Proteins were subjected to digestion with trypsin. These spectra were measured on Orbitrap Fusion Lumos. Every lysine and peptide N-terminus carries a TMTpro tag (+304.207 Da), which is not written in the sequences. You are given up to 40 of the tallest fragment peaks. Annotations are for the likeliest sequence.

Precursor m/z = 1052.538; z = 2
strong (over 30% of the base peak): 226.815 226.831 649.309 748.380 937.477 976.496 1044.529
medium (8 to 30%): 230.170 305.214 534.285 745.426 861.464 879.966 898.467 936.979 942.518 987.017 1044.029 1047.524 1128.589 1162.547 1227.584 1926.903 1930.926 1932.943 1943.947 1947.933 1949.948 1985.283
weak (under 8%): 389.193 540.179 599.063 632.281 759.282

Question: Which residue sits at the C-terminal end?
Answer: Asparagine, i.e. N.

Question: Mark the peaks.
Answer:
942.52: y5
1128.59: y7
534.29: b3
649.31: b4
748.38: b5
861.46: b6
976.50: b7
1047.52: b8
1162.55: b9
936.98: b12(2+)
1044.03: precursor-NH3(2+)
305.21: tag ion

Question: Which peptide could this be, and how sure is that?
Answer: GGDDVIDADYKDVN
Chance of being right: 0.99

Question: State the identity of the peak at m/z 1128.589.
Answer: mz=1128.589; ion=y7; description=the last 7 residues (ADYKDVN), charge 1+

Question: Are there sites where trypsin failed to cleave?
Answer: The number of missed sites is 1: after K11.

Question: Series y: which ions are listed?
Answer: y5 and y7.